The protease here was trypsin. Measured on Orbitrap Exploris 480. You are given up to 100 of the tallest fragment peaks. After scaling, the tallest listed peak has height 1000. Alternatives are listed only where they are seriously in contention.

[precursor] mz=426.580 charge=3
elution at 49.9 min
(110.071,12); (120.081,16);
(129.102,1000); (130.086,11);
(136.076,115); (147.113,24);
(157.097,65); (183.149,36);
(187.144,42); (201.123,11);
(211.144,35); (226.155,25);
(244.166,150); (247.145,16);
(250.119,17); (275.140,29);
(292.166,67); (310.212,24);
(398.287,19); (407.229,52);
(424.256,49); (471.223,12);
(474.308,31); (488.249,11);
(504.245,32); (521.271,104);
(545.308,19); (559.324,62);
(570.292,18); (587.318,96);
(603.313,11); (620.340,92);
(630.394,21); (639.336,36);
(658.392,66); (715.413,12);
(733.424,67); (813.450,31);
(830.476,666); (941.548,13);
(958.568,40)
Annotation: 129.102 -> a2, 830.476 -> y7, 244.166 -> y2, 136.076 -> immonium Y, 521.271 -> y4, 587.318 -> int(PLVNY), 620.340 -> y5, 292.166 -> a3, 733.424 -> y6, 658.392 -> b6, 157.097 -> b2, 407.229 -> y3, 424.256 -> int(PLVN), 958.568 -> y8, 183.149 -> int(PL-CO), 211.144 -> int(PL), 504.245 -> y4-NH3, 813.450 -> y7-NH3, 226.155 -> y2-H2O, 147.113 -> y1, 310.212 -> int(PLV), 630.394 -> a6, 545.308 -> b5, 941.548 -> y8-NH3, 603.313 -> y5-NH3, 130.086 -> y1-NH3
Possible peptides:
* GVYKPLVNYPK 99%
Theoretical neutral mass: 1276.7180 Da
Explained intensity: 89%
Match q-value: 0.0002
Neutral mass: 1276.718 Da
Termini: one end was not made by the enzyme
Order not shown by the fragments: G1-V2